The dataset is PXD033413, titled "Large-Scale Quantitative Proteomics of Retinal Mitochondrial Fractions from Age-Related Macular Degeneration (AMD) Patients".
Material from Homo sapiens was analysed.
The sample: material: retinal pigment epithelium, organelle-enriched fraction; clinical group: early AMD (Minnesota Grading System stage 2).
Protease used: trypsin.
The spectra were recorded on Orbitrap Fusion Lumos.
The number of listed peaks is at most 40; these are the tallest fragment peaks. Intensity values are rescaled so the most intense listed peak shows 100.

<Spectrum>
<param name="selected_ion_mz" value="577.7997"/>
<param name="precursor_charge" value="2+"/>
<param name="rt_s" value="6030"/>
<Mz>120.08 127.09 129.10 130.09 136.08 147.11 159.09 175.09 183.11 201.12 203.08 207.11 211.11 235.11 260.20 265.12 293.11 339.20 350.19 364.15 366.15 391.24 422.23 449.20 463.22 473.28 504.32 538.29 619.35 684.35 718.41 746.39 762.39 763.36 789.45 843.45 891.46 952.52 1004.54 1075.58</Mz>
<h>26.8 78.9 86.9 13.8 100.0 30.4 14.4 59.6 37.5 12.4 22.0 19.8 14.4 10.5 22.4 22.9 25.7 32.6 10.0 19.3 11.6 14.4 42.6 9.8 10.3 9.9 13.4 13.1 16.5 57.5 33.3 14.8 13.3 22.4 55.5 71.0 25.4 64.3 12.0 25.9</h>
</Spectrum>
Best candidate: AMYAVDLMLK (99%)
Modifications: none; Molecular formula: C52H87N11O14S2; Calculated mass: 1153.5875 Da; Share of listed intensity explained: 46%; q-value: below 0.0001; Taxon: Homo sapiens; Observed mass: 1153.585 Da; Residues whose order the peaks leave open: A1-M2
Assignments:
Imm-Y: 136.08
y_1-H2O: 129.10
y_8: 952.52
a_2: 175.09
y_7: 789.45
y_6: 718.41
y_1: 147.11
y_2: 260.20
b_2: 203.08
y_5: 619.35
y_3: 391.24
y_1-NH3: 130.09
y_4: 504.32
b_3: 366.15
YAVD internal: 449.20